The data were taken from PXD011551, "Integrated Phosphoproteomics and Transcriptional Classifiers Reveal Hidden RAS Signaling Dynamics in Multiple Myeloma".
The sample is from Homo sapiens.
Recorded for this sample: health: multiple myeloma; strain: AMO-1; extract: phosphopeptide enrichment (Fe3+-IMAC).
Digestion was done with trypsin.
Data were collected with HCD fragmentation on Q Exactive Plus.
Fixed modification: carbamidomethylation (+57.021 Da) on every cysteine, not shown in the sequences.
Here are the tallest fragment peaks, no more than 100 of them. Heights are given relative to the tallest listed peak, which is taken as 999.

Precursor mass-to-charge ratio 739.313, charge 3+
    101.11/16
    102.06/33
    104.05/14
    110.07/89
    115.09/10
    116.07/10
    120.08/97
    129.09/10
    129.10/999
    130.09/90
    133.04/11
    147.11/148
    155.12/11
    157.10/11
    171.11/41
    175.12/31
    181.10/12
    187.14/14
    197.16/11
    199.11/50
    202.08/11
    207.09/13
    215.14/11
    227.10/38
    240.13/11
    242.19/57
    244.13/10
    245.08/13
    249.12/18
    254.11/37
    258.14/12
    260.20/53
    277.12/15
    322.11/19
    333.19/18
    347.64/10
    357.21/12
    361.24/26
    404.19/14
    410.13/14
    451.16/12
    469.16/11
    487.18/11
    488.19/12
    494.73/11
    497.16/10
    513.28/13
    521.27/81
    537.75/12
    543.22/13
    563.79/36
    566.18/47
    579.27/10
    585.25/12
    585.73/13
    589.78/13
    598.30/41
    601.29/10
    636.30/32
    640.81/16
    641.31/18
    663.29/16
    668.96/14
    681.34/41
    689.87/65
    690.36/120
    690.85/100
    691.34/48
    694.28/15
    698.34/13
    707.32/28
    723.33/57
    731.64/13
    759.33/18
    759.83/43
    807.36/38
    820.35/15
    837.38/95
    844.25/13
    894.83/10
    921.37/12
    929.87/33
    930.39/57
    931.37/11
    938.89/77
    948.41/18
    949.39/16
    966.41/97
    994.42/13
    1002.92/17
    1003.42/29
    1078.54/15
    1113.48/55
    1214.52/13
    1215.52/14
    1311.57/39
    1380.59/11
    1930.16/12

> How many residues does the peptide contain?
Residues: 18.

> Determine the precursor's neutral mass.
The calculation (m/z − 1.00728) × 3 returns 2214.917 Da.

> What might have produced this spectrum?
IKDEDHS(+79.97)PTFENSDCTLK
P(correct): 0.99

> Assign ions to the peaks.
101.11 Imm-K | 102.06 Imm-E | 110.07 Imm-H | 120.08 Imm-F | 129.10 y1-H2O | 130.09 y1-NH3 | 133.04 Imm-C(cam) | 147.11 y1 | 242.19 b2 | 260.20 y2 | 357.21 b3 | 361.24 y3 | 404.19 b7-H3PO4^2 | 497.16 int DEDH | 521.27 y4 | 543.22 b9-H2O^2 | 601.29 b5 | 636.30 y5 | 723.33 y6 | 759.33 y13-H3PO4^2 | 807.36 b7-H3PO4 | 820.35 y7-NH3 | 837.38 y7 | 921.37 y15-H2O^2 | 929.87 b16-H3PO4^2 | 938.89 y16-H3PO4^2 | 948.41 y8-H2O | 949.39 y8-NH3 | 966.41 y8 | 1002.92 y17-H3PO4^2 | 1003.42 y17-H3PO4^2 M+1 | 1113.48 y9 | 1214.52 y10 | 1215.52 y10 M+1 | 1311.57 y11 | 1380.59 y12-H3PO4

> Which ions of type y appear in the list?
y1, y2, y3, y4, y5, y6, y7, y8, y9, y10 and y11.

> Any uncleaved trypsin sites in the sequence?
Yes, 1; the enzyme did not cut after K2.

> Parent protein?
Ankyrin repeat domain-containing protein 12 (ANKRD12, Q6UB98), residues 624 to 641.